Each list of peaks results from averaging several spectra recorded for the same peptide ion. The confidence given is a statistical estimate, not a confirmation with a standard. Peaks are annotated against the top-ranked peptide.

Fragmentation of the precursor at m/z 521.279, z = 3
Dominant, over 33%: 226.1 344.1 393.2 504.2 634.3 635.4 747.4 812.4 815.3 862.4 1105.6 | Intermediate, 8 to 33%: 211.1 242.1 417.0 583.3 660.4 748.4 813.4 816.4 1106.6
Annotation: {"862.4": "y7", "393.2": "y3", "634.3": "y5", "747.4": "y6", "504.2": "y4-NH3", "344.1": "b3", "1105.6": "y9", "815.3": "b7", "635.4": "y5 13C", "1106.6": "y9 13C", "748.4": "y6 13C", "816.4": "b7 13C"}
Matches: {"DEVIDKDLLQAFR": 0.99}
PTMs: none
Chemical formula: C69H112N18O23
Residues the ladder does not order: D1-V3, D5-K6, L9-Q10, A11-R13

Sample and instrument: The sample derives from Zea mays. Tandem mass spectra were obtained by HCD. Fragment m/z values are accurate only to about 0.5.